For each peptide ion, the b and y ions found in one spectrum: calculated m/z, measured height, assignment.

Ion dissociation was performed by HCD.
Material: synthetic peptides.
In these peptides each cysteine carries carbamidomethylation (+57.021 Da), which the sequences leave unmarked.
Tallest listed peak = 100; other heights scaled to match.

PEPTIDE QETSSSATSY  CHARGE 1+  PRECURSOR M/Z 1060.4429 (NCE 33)
182.08 20 y1
258.11 89 b2
269.11 45 y2
359.16 56 b3
370.16 40 y3
446.19 100 b4
533.22 35 b5
620.25 47 b6
691.29 27 b7

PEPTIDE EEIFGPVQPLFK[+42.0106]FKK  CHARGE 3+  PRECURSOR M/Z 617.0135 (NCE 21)
259.09 12 b2
372.18 4 b3
475.30 4 y7^2
539.33 2 y8^2
637.39 32 y10^2
665.90 100 y11^2
739.43 98 y12^2
795.97 28 y13^2
949.59 7 y7

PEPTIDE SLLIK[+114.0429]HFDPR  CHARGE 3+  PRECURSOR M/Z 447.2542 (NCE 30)
175.12 5 y1
201.12 14 b2
272.17 100 y2
314.21 2 b3
336.17 1 y5^2
387.20 1 y3
457.24 4 y6^2
513.78 4 y7^2
534.27 3 y4
570.32 10 y8^2
671.33 7 y5
913.46 3 y6

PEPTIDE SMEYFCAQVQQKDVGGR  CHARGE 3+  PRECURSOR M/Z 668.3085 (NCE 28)
175.12 4 y1
219.08 42 b2
289.16 6 y3
316.18 1 y6^2
348.12 34 b3
380.21 1 y7^2
388.23 16 y4
444.24 2 y8^2
493.77 8 y9^2
503.26 8 y5
511.19 7 b4
557.80 9 y10^2
593.32 34 y11^2
631.35 5 y6
658.25 1 b5
673.34 78 y12^2
746.87 100 y13^2
759.41 6 y7
828.40 89 y14^2
887.47 18 y8
892.92 100 y15^2
958.44 2 y16^2
986.54 11 y9
1114.60 4 y10
1185.63 8 y11
1345.66 1 y12

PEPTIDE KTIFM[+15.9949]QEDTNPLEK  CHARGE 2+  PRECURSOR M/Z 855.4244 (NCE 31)
147.11 30 y1
230.15 15 b2
276.16 42 y2
343.23 21 b3
389.24 6 y3
486.29 100 y4
490.30 12 b4
555.76 6 b9^2
600.34 15 y5
610.78 6 y10^2
612.78 15 b10^2
637.34 6 b5
661.31 9 b11^2
684.31 3 y11^2
701.38 36 y6
740.85 15 y12^2
765.40 6 b6
782.37 6 b13^2
791.38 6 y13^2
816.41 21 y7
894.44 6 b7
945.45 33 y8
1009.47 24 b8
1073.51 21 y9
1110.51 9 b9
1220.55 18 y10
1224.56 79 b10
1367.61 24 y11
1434.69 6 b12
1480.70 12 y12
1563.74 6 b13
1581.75 6 y13

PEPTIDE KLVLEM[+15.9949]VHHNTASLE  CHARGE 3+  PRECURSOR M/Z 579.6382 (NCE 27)
148.06 98 y1
242.19 5 b2
261.14 38 y2
341.25 5 b3
348.18 5 y3
454.34 3 b4
520.26 2 y5
552.31 5 b9^2
583.38 2 b5
609.33 12 b10^2
659.85 18 b11^2
695.37 42 b12^2
698.83 2 y12^2
738.89 100 b13^2
748.36 9 y13^2
795.43 24 b14^2
804.91 6 y14^2
966.54 3 b8

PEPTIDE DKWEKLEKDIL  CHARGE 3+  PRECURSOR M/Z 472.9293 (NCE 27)
132.10 66 y1
244.13 15 b2
245.19 18 y2
365.72 13 y6^2
400.72 12 b6^2
429.77 5 y7^2
430.21 8 b3
465.24 6 b7^2
488.31 7 y4
494.29 9 y8^2
529.29 8 b8^2
559.25 7 b4
586.80 36 b9^2
587.33 100 y9^2
617.35 12 y5
643.34 77 b10^2
687.35 7 b5
730.43 22 y6
858.53 5 y7
929.47 6 b7